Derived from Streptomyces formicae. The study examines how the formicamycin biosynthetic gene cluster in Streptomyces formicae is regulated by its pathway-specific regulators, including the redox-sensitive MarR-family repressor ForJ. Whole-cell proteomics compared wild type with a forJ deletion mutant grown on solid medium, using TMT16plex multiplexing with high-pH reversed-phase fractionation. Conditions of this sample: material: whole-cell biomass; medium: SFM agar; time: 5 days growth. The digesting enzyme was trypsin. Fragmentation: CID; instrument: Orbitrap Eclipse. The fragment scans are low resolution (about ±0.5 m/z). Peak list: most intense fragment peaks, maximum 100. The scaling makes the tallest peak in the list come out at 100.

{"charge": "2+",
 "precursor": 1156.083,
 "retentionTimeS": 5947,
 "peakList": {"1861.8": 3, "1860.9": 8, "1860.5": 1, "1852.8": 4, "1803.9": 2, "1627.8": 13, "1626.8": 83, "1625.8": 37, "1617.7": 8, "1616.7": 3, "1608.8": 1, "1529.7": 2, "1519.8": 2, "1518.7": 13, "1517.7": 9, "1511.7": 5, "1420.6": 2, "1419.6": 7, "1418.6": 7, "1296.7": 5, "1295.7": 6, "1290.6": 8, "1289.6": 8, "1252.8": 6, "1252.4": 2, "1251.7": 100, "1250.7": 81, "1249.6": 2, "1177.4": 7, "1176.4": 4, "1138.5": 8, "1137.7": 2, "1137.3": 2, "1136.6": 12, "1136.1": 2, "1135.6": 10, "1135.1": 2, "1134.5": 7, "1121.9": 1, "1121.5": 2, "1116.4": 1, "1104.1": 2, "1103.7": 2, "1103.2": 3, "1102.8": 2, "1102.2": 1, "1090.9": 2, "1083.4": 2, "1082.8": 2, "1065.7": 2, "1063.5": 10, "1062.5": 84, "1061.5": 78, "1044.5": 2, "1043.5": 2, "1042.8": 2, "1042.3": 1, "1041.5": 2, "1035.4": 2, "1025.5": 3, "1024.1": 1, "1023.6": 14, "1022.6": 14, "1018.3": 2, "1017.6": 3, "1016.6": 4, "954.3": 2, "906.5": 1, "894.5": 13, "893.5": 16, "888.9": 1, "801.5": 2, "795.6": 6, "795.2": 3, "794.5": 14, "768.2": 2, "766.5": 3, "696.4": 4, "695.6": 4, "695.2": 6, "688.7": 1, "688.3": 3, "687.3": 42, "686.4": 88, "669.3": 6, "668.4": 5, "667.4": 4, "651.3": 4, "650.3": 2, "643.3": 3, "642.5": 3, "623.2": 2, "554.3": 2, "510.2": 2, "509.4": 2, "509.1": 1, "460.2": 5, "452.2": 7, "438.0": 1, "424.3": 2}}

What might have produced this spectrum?
- [+304.2071]-FGWVVELDPYDPESTPR: 99%

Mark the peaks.
452.2 b1+ | 460.2 y4+ | 509.4 b2+ | 667.4 a3+ | 668.4 y6-H2O+ | 669.3 y6-NH3+ | 686.4 y6+ | 687.3 y6+ M+1 | 766.5 a4+ | 794.5 b4+ | 893.5 b5+ | 1022.6 b6+ | 1061.5 y9+ | 1135.6 b7+ | 1176.4 y10+ | 1250.7 b8+ | 1289.6 y11+ | 1290.6 y11+ M+1 | 1418.6 y12+ | 1419.6 y12+ M+1 | 1517.7 y13+ | 1616.7 y14+ | 1625.8 b11+